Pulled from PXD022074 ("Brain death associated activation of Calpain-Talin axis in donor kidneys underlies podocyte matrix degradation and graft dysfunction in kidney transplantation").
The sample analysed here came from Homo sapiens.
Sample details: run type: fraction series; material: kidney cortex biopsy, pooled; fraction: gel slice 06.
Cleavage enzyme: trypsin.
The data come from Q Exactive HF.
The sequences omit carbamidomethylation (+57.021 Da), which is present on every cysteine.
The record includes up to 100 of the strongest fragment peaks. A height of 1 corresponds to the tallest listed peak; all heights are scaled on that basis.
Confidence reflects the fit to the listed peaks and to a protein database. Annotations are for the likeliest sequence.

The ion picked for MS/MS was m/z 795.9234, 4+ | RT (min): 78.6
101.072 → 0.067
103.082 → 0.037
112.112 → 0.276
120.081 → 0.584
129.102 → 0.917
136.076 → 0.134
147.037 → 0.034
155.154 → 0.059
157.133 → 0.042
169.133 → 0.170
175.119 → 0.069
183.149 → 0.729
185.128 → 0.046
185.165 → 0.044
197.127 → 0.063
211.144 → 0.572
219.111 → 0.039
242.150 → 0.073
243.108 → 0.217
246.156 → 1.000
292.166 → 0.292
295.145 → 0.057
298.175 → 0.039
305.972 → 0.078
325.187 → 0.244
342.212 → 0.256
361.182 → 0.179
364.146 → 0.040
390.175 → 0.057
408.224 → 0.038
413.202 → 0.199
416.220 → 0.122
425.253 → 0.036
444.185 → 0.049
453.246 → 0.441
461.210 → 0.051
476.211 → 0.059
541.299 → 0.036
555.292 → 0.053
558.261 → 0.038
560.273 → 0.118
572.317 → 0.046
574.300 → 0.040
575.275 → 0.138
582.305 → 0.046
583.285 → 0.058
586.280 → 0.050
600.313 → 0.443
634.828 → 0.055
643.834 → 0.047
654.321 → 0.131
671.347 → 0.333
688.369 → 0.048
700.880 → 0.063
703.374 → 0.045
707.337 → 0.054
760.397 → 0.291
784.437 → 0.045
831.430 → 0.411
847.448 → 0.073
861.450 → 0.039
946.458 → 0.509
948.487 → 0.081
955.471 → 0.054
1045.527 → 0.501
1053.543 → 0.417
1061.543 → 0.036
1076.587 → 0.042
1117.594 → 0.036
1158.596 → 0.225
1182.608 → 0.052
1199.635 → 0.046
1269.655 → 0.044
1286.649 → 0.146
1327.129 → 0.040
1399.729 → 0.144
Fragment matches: 175.119: y1 +R, 246.156: y2 +A, 361.182: y3 +D, 476.211: y4 +D, 575.275: y5 +V, 703.374: y6 +K, 760.397: y7 +G, 831.430: y8 +A, 416.220: y8++, 946.458: y9 +D, 1045.527: y10 +V, 1158.596: y11 +L, 643.834: y12++ +Q, 847.448: y15++ +FFL, 1053.543: y19++, 1117.594: y20++ +K, 211.144: b2 +[+26.0157]-LA, 325.187: b3 +N, 453.246: b4 +Q, 600.313: b5 +F, 671.347: b6 +A, 784.437: b7 +I, 1269.655: y12-NH3, 634.828: y12-H2O++, 582.305: b5-H2O, 583.285: b5-NH3, 654.321: b6-NH3, 112.112: a1, 183.149: a2, 425.253: a4, 572.317: a5, 157.133: internal-AI-CO, 169.133: internal-PV-CO, 185.128: internal-AI, 197.127: internal-PV, 219.111: internal-FA, 242.150: internal-LQ, 243.108: internal-NQ, 292.166: internal-YK, 295.145: internal-FF, 298.175: internal-PVT, 390.175: internal-NQF, 413.202: internal-PVTD, 560.273: internal-PVTDF, 707.337: internal-PVTDFF, 101.072: imm Q, 120.081: imm F, 136.076: imm Y
Putative peptide: [+26.0157]-LANQFAIYKPVTDFFLQLVDAGKVDDAR (prob. 0.90)
Modifications: an acetaldehyde adduct on the N-terminus; Matched intensity: 79%; Cleavages seen: 21 of 27